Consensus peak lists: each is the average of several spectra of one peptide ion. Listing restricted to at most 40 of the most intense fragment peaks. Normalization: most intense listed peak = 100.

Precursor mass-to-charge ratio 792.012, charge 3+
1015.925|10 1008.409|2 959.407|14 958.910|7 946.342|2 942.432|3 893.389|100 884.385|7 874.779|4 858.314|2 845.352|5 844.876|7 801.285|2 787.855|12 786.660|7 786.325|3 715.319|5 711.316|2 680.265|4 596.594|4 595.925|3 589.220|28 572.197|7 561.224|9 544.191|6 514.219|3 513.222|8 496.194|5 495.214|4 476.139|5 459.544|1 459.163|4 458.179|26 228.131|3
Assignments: 942.432: y9, 715.319: y14++, 844.876: y17++, 893.389: y18++, 958.910: y19++, 1015.925: y20++, 458.179: b4, 589.220: b5, 801.285: b7, 858.314: b8, 884.385: y18-H2O++, 572.197: b5-NH3, 561.224: a5, 786.325: precursor-NH3+++, 228.131: internal IN, 786.660: precursor-NH3+++ 13C, 959.407: y19++ 13C
Possible identities: {"DDINMPN(+0.98)GSATTVDSNAATHADR": "probable"}
Matched intensity: 76%

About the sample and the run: The sample is from Zea mays. Dissociation method: CID.